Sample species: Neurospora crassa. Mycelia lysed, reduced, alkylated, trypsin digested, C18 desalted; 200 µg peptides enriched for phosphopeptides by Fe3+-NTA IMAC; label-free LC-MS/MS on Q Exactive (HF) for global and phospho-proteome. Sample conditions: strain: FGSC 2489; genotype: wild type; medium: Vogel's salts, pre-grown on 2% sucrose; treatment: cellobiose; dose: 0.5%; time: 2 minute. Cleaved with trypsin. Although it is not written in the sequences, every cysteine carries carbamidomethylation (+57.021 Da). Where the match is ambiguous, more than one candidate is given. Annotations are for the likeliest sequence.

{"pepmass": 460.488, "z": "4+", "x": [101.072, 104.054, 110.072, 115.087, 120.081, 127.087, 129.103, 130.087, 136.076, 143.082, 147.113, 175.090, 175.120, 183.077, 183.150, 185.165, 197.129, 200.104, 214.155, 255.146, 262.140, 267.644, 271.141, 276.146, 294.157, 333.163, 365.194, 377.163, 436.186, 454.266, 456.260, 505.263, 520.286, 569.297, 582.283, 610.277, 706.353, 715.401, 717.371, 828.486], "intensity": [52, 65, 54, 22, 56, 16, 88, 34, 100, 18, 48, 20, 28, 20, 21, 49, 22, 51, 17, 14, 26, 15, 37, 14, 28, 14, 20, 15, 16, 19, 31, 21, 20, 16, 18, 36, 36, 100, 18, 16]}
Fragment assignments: 147.113 [y1], 262.140 [y2], 505.263 [y4], 715.401 [y6], 828.486 [y7], 294.157 [b3], 365.194 [b4], 610.277 [b7], 130.087 [y1-NH3], 276.146 [b3-H2O], 129.103 [a2], 582.283 [a7], 115.087 [AA-CO internal], 143.082 [AA internal], 200.104 [AQ internal], 271.141 [AAQ internal], 454.266 [PIKD internal], 569.297 [PIKDD internal], 101.072 [immonium Q], 104.054 [immonium M], 110.072 [immonium H]
Proposed peptide: GVHAMGGMAAQIPIKDDK (99%)
Modified residues: none
Elemental formula: C78H131N23O24S2
Calculated monoisotopic mass: 1837.9179 Da
Explained intensity: 60%
From protein: Malate synthase, glyoxysomal (acu-9, P28345)
Protein's organism: Neurospora crassa
Neutral mass: 1837.923 Da